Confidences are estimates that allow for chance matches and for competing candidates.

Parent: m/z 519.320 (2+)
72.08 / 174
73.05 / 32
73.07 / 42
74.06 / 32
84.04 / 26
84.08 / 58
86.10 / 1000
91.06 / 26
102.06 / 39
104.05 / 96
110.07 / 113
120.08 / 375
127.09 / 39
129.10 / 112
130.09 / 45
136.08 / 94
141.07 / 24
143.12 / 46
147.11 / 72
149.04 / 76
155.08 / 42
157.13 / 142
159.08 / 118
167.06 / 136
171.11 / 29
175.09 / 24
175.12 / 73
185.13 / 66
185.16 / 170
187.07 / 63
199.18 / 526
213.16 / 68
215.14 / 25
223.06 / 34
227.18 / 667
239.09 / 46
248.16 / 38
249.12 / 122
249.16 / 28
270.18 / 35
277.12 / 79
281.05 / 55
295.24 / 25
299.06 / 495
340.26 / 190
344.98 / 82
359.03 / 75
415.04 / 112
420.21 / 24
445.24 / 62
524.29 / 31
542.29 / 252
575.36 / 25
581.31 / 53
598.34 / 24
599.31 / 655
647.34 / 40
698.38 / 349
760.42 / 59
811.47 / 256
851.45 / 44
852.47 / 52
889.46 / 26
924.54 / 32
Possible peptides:
1. LLLVGPPGSGK - 99%
Modifications: none | Chemical formula: C48H84N12O13 | Calculated monoisotopic mass: 1036.6281 Da | Intensity explained: 60% | Cleavages seen: 6 of 10 | Observed mass: 1036.625 Da | Order not fixed by the main ion series: P7-G10
Fragment annotation: 72.08 [imm V] | 84.08 [imm K-NH3] | 86.10 [imm L/I] | 127.09 [int GP-CO] | 129.10 [y1-H2O] | 130.09 [y1-NH3] | 147.11 [y1] | 155.08 [int GP] | 185.16 [int LV-CO] | 199.18 [a2] | 213.16 [int LV] | 227.18 [b2] | 270.18 [int LVG] | 340.26 [b3] | 445.24 [y5] | 524.29 [y6-H2O] | 542.29 [y6] | 581.31 [y7-H2O] | 599.31 [y7] | 698.38 [y8] | 811.47 [y9]

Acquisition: Species: Methylocystis hydrogenophila. Conditions of this sample: strain: SC2; material: cells. Digest: trypsin. MS instrument: Q Exactive.